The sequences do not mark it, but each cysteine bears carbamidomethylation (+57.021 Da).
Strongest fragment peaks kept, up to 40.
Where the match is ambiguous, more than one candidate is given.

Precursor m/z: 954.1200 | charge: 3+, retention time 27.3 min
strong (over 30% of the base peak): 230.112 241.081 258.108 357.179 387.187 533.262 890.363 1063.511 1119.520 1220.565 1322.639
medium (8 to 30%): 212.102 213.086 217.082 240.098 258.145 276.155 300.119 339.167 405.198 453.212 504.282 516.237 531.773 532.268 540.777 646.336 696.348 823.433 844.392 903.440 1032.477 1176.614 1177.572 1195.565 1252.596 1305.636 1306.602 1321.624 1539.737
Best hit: QEVNPVRQ(deam)EIESETTSEEQIQEEK
Probability: 0.75
Close rivals: QEVNPVRQEIESETTSEEQIQEEK isolated at M+1 (prob. 0.25)
Measured neutral mass: 2859.338 Da
Ions assigned (best match): b2 (258.108); y9 (1119.520); y10 (1220.565); y3-H2O (387.187); y4 (533.262); a2 (230.112); b3 (357.179); b2-NH3 (241.081); b9-H2O (1063.511); y3 (405.198); y11 (1321.624); b2-H2O (240.098); y2 (276.155); y20++ (1195.565); y7 (903.440); y5 (646.336); y2-H2O (258.145); b9-H2O++ (532.268); b4-H2O (453.212); int(NP) (212.102); b11-H2O (1305.636); b10-H2O (1176.614); y21++ (1252.596); b11-NH3 (1306.602); y4-NH3 (516.237); b3-H2O (339.167); y8 (1032.477); int(ES) (217.082); b10-NH3 (1177.572); b13 (1539.737); b7 (823.433)

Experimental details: The material is from Homo sapiens. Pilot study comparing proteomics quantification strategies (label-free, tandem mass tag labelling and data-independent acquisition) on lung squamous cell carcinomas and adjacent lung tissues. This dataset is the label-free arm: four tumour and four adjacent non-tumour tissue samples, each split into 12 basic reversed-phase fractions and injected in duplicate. Sample details: material: lung tissue; clinical group: lung squamous cell carcinoma tumor; method: label-free LC-MS/MS, Q Exactive, basic reversed-phase fractionation; fraction: bRPLC fraction 06. The proteins were cleaved with trypsin. Fragmentation | HCD.